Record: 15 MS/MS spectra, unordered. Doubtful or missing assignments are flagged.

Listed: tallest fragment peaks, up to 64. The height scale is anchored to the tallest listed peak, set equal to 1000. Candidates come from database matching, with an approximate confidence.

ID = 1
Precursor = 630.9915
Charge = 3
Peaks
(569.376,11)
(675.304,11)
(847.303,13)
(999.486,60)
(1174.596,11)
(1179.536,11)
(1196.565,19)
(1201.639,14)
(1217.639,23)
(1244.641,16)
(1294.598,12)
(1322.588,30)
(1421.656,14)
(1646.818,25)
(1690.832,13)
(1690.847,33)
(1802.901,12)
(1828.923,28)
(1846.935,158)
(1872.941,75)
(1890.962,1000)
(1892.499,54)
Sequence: no reliable match

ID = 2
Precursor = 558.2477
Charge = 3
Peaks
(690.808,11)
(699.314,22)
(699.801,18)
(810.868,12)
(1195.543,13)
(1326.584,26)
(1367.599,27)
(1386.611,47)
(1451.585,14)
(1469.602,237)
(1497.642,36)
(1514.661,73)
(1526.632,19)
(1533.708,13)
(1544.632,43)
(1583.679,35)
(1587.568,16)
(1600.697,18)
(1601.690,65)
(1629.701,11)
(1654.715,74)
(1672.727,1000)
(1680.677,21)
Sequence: unidentified

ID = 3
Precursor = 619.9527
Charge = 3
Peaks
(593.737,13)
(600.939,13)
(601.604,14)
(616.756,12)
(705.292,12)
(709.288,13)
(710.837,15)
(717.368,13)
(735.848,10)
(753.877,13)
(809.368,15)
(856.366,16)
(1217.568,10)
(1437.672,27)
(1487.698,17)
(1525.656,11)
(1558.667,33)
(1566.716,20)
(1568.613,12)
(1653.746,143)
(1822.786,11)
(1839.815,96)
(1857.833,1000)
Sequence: GFSEGLWEIENNPTVK with a potassium ion in place of a proton (+37.956 Da); the site is not settled
Confidence in the match: 40%
Alternative assignments: something unlisted (prob. 60%)
Interpreted peaks: [(710.837, "y12-17(2+)"), (1437.672, "y12"), (1566.716, "y13"), (1653.746, "y14"), (1857.833, "parent")]

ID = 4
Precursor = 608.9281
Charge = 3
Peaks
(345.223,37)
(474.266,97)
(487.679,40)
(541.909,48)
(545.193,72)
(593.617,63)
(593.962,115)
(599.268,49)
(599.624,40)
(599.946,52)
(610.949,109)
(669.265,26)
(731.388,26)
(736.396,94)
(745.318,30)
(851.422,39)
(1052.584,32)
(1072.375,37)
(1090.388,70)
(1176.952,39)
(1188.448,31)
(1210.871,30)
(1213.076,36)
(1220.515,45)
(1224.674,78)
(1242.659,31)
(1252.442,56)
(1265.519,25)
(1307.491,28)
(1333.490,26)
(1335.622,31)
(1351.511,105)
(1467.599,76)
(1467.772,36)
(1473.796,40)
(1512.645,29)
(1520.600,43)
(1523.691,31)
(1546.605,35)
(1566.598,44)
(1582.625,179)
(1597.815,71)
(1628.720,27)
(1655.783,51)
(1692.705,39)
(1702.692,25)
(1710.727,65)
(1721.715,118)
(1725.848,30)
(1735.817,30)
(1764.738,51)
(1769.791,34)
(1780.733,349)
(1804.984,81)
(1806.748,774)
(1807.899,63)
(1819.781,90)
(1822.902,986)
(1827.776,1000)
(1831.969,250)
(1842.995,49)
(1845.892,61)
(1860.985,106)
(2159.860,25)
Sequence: NKDQGTYEDYVEGLR and a calcium ion in place of two protons (+37.947 Da), position not fixed by the fragments
Confidence in the match: 40%
Alternative assignments: something unlisted (prob. 60%)
Interpreted peaks: [(345.223, "y3"), (474.266, "y4"), (487.679, "b8(2+)"), (545.193, "b9(2+)"), (736.396, "y6"), (851.422, "y7"), (1252.442, "b10"), (1333.490, "b11-18"), (1351.511, "b11"), (1582.625, "y13"), (1692.705, "y14-18"), (1710.727, "y14")]

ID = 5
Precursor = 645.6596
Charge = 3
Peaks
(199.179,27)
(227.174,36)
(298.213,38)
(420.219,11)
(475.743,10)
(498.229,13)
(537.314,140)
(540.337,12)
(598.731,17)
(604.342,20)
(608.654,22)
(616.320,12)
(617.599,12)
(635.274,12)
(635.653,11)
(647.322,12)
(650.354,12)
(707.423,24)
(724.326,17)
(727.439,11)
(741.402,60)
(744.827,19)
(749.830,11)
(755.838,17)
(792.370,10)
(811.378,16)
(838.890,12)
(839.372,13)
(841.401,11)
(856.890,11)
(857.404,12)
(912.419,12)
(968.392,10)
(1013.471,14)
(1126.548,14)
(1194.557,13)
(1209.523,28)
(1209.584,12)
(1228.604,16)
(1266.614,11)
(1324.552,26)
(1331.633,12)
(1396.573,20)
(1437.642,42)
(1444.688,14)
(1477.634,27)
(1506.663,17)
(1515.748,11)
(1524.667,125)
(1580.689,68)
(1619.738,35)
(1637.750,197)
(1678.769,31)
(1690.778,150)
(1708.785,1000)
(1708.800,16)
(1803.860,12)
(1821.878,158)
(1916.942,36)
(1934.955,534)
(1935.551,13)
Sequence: LIALSIDSVEDHLAWSK plus a potassium ion in place of a proton (+37.956 Da), site not determined
Confidence in the match: 90%
Protein's organism: Homo sapiens
Interpreted peaks: [(199.179, "a2"), (227.174, "b2"), (298.213, "b3"), (420.219, "y3"), (604.342, "y5"), (741.402, "y6"), (1194.557, "b11"), (1209.523, "y10"), (1324.552, "y11"), (1331.633, "b12"), (1437.642, "y12"), (1444.688, "b13"), (1506.663, "y13-18"), (1515.748, "b14"), (1524.667, "y13"), (1619.738, "y14-18"), (1637.750, "y14"), (1690.778, "y15-18"), (1708.800, "y15"), (1803.860, "y16-18"), (1821.878, "y16"), (1934.955, "parent")]

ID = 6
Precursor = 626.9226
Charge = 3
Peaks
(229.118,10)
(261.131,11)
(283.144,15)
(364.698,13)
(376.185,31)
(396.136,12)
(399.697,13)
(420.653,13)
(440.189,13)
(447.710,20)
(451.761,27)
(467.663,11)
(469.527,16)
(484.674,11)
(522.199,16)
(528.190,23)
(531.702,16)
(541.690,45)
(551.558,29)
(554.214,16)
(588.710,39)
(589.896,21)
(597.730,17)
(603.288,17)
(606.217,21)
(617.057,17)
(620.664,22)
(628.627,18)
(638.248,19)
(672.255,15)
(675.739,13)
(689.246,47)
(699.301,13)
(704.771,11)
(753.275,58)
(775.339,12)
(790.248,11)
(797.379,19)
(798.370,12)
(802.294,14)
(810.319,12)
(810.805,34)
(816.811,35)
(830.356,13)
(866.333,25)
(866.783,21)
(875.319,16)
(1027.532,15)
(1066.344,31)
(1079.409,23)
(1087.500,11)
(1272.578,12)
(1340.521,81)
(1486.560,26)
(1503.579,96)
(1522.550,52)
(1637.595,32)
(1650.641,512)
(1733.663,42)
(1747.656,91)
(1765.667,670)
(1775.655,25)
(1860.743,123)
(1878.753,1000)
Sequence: IDFYFDENPYFENK and a calcium ion in place of two protons (+37.947 Da), position not fixed by the fragments
Confidence in the match: 35%
Alternative assignments: something unlisted (prob. 65%)
Interpreted peaks: [(229.118, "b2"), (376.185, "b3"), (447.710, "y7-17(2+)"), (588.710, "y9-17(2+)"), (797.379, "y6"), (816.811, "y12-18(2+)"), (1340.521, "y10"), (1486.560, "y11-17"), (1503.579, "y11"), (1650.641, "y12"), (1747.656, "y13-18"), (1765.667, "y13"), (1878.753, "parent")]

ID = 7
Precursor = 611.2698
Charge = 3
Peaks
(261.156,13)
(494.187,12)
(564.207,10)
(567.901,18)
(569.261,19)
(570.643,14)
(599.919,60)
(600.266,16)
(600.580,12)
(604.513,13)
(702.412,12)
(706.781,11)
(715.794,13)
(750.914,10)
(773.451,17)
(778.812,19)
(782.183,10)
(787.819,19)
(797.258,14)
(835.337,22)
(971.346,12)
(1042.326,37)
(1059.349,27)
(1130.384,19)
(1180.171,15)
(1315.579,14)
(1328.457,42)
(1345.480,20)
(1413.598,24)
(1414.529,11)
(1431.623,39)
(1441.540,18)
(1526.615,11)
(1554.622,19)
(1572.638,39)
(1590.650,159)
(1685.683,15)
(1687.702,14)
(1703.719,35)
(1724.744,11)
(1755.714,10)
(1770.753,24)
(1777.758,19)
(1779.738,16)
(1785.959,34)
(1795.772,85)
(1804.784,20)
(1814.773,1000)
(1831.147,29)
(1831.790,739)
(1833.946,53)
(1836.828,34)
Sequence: QLC[Carbamidomethyl]DNAGFDATNILNK with a calcium ion in place of two protons (+37.947 Da); the site is not settled
Confidence in the match: 90%
Protein's organism: Homo sapiens
Interpreted peaks: [(261.156, "y2"), (702.412, "y6"), (773.451, "y7"), (797.258, "b7"), (1042.326, "b9-17"), (1059.349, "b9"), (1130.384, "b10"), (1328.457, "b12-17"), (1345.480, "b12"), (1413.598, "y13-17"), (1441.540, "b13-17"), (1554.622, "b14-17"), (1572.638, "y14-18"), (1590.650, "y14"), (1685.683, "b15"), (1703.719, "y15"), (1831.790, "parent")]

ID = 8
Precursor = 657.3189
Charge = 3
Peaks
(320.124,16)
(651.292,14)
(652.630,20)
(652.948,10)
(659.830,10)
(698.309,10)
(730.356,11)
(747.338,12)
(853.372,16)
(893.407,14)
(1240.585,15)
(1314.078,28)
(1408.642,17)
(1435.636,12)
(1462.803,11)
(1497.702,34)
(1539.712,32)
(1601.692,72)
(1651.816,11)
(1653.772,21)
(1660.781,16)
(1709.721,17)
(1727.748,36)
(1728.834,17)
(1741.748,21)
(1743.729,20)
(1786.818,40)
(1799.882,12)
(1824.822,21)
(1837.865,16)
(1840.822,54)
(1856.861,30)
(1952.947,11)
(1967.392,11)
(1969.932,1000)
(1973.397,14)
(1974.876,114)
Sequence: LAALPENPPAIDWAYYK, carrying a potassium ion in place of a proton (+37.956 Da) at an undetermined site
Confidence in the match: 40%
Alternative assignments: something unlisted (prob. 60%)
Interpreted peaks: [(730.356, "y5"), (893.407, "y15(2+)"), (1240.585, "b12"), (1408.642, "b13-18"), (1497.702, "b14"), (1601.692, "y13"), (1660.781, "b15"), (1856.861, "y16"), (1969.932, "parent")]

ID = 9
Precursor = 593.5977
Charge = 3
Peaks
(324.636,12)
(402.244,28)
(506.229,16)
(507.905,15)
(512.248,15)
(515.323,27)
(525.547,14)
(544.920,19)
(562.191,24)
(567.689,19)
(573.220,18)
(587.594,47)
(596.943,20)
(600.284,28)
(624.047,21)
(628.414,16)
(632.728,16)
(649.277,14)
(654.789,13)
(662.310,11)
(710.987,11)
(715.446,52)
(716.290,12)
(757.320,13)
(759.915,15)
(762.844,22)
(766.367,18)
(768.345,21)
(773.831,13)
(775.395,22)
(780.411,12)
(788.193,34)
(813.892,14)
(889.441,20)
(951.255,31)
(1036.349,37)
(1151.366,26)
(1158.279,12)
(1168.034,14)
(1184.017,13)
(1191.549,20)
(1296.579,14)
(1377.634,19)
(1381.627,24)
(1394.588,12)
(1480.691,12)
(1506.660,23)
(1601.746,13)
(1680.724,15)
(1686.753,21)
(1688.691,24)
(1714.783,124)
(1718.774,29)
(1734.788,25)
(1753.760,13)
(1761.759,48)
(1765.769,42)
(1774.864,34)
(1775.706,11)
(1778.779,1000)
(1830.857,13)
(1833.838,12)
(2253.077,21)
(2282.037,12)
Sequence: M[Oxidation]PC[Carbamidomethyl]TEDYLSLILNR with a calcium ion in place of two protons (+37.947 Da) (unlocalised)
Confidence in the match: 40%
Alternative assignments: something unlisted (prob. 60%)
Interpreted peaks: [(402.244, "y3"), (515.323, "y4"), (587.594, "parent-18(3+)"), (628.414, "y5"), (715.446, "y6"), (788.193, "b6"), (951.255, "b7"), (1151.366, "b9"), (1778.779, "parent")]

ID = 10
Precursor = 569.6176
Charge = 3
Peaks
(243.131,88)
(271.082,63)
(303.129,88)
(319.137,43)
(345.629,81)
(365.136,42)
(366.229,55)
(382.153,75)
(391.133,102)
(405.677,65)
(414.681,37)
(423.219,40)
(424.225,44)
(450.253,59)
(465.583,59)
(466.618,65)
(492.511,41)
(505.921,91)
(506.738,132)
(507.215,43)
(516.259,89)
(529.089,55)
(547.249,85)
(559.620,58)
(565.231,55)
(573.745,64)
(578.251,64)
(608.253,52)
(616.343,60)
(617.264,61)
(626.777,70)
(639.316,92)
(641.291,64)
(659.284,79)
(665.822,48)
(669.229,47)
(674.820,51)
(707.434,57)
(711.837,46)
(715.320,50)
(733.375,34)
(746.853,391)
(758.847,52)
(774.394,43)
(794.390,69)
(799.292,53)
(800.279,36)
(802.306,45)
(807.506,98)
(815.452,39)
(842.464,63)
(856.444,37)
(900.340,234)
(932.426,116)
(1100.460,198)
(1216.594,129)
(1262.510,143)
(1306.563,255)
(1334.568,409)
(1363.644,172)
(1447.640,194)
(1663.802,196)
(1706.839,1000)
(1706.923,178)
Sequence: TLEFAGQDLSAYLLK and a potassium ion in place of a proton (+37.956 Da), position not fixed by the fragments
Confidence in the match: 90%
Protein's organism: Homo sapiens
Interpreted peaks: [(746.853, "y13(2+)"), (794.390, "y14-18(2+)"), (807.506, "y7"), (900.340, "b8"), (1100.460, "b10"), (1216.594, "y11"), (1306.563, "a12"), (1334.568, "b12"), (1363.644, "y12"), (1447.640, "b13"), (1706.839, "parent")]

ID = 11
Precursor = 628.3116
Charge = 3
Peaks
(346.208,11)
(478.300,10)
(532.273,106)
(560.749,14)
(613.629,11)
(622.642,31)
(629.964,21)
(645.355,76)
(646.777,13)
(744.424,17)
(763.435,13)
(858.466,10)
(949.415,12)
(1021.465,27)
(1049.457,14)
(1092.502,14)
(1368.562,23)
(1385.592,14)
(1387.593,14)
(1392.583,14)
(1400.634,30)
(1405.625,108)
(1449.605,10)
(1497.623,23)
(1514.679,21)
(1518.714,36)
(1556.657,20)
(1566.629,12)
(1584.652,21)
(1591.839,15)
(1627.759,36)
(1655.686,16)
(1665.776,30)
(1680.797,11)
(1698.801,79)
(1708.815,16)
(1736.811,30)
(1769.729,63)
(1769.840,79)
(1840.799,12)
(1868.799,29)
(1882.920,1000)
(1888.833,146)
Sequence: LAALNPESNTAGLDIFAK with a calcium ion in place of two protons (+37.947 Da); the site is not settled
Confidence in the match: 90%
Protein's organism: Homo sapiens
Interpreted peaks: [(478.300, "y4"), (622.642, "parent-17(3+)"), (763.435, "y7"), (1021.465, "a10"), (1049.457, "b10"), (1400.634, "y13"), (1405.625, "b14"), (1514.679, "y14"), (1518.714, "b15"), (1627.759, "y15"), (1665.776, "b16"), (1680.797, "y16-18"), (1698.801, "y16"), (1708.815, "a17"), (1736.811, "b17"), (1769.840, "y17"), (1882.920, "parent")]

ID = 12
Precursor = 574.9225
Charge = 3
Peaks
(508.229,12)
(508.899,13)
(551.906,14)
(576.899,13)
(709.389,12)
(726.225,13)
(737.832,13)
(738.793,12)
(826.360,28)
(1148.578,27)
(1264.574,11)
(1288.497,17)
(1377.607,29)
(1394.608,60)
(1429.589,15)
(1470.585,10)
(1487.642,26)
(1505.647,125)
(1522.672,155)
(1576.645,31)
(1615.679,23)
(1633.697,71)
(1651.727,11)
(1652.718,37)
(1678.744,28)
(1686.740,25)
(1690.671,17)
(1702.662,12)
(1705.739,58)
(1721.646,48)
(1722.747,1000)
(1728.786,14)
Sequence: AEQEEEFISNTLFK with a calcium ion in place of two protons (+37.947 Da) (unlocalised)
Confidence in the match: 40%
Alternative assignments: something unlisted (prob. 60%)
Interpreted peaks: [(508.229, "y12(3+)"), (709.389, "y6"), (826.360, "y13(2+)"), (1377.607, "y11-17"), (1394.608, "y11"), (1429.589, "b12"), (1505.647, "y12-17"), (1522.672, "y12"), (1576.645, "b13"), (1633.697, "y13-18"), (1651.727, "y13"), (1722.747, "parent")]

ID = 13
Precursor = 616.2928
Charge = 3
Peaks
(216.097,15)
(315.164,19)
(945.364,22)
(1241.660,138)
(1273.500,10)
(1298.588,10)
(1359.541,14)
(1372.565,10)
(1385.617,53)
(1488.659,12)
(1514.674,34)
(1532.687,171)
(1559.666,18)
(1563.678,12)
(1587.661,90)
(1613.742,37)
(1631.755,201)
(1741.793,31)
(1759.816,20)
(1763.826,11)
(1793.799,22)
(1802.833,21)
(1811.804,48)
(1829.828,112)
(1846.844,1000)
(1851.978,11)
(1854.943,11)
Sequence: SQVFSTAADGQTQVEIK, carrying a potassium ion in place of a proton (+37.956 Da) at an undetermined site
Confidence in the match: 90%
Protein's organism: Homo sapiens
Interpreted peaks: [(216.097, "b2"), (315.164, "b3"), (945.364, "b9"), (1298.588, "y12"), (1359.541, "b13"), (1385.617, "y13"), (1514.674, "y14-18"), (1532.687, "y14"), (1559.666, "a15"), (1587.661, "b15"), (1613.742, "y15-18"), (1631.755, "y15"), (1741.793, "y16-18"), (1759.816, "y16"), (1846.844, "parent")]

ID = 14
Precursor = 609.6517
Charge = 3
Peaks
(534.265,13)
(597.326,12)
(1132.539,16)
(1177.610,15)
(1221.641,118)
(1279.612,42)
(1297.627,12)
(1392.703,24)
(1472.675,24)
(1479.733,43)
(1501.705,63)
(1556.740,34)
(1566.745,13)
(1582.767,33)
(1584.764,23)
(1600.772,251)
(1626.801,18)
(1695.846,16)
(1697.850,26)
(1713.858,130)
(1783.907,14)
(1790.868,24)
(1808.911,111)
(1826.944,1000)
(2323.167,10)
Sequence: IIVDELKQEVISTSSK + a calcium ion in place of two protons (+37.947 Da) (site open)
Confidence in the match: 40%
Alternative assignments: something unlisted (prob. 60%)
Interpreted peaks: [(534.265, "y14(3+)"), (1501.705, "y13"), (1582.767, "y14-18"), (1600.772, "y14"), (1695.846, "y15-18"), (1713.858, "y15"), (1826.944, "parent")]

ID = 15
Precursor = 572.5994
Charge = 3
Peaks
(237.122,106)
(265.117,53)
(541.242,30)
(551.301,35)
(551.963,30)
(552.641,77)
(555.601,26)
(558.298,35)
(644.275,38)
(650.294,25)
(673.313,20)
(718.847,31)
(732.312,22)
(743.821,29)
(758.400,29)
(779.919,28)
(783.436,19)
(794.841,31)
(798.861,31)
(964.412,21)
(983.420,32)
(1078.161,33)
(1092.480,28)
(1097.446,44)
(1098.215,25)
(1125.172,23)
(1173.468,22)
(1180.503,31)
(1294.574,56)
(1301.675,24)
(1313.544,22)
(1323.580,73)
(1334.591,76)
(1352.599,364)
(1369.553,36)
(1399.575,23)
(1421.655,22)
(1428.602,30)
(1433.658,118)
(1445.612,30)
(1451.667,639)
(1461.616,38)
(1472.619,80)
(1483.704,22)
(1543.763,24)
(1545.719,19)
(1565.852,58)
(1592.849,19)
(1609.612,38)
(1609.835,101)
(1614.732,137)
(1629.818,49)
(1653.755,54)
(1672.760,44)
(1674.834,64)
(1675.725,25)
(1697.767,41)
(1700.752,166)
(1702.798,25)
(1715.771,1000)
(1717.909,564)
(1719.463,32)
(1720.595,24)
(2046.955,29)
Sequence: unassigned

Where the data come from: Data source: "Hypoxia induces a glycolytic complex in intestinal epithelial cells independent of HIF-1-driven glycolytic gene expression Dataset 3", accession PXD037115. Species of origin: Homo sapiens. Protease: trypsin. MS/MS acquired on Q Exactive. Fragment m/z values are singly charged equivalents where a charge could be assigned, and as recorded otherwise.